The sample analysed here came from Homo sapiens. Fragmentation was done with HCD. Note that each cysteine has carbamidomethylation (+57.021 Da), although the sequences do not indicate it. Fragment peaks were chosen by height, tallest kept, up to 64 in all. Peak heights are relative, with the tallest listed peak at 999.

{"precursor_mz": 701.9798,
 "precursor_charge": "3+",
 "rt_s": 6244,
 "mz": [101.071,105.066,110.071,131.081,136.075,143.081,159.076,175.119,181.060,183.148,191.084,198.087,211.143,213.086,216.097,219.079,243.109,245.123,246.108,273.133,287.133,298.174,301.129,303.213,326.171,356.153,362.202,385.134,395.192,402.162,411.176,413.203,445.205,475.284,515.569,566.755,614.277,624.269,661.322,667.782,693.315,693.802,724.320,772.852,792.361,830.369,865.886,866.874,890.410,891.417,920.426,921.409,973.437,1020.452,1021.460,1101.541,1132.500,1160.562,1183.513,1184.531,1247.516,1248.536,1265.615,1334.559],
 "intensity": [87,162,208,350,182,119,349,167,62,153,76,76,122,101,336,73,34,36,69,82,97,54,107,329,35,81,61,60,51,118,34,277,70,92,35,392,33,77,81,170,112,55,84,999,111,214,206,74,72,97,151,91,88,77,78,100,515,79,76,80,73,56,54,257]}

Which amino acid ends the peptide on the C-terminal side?
Arginine, R.

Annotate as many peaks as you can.
Imm-Q = 101.071; a2 = 131.081; b2 = 159.076; y1 = 175.119; int(PL-CO) = 183.148; int(SQ-H2O) = 198.087; int(PL) = 211.143; int(DP) = 213.086; int(SQ) = 216.097; b3 = 246.108; int(ASQ) = 287.133; int(PLS) = 298.174; y2 = 303.213; int(DPL) = 326.171; b4-H2O = 356.153; int(SQAD) = 402.162; int(DPLS) = 413.203; b5 = 445.205; y9++ = 566.755; y10++ = 624.269; y5 = 661.322; y11++ = 667.782; y12++ = 724.320; y13++ = 772.852; y6 = 792.361; y14++ = 830.369; y15++ = 865.886; y7 = 920.426; y16-NH3++ = 921.409; y17++ = 973.437; y9 = 1132.500; y10 = 1247.516; y11 = 1334.559

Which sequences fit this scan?
1. SASQADPLSDPDQMNEDKR, probability 99%

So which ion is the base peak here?
m/z 772.852 is labelled y13++, which refers to the last 13 residues (PLSDPDQMNEDKR), charge 2+.

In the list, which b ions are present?
b2, b3 and b5.

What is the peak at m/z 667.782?
m/z 667.782, ion y11++, the last 11 residues (SDPDQMNEDKR), charge 2+.

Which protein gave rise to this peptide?
Pro-glucagon (GCG, P01275), residues 34 to 52.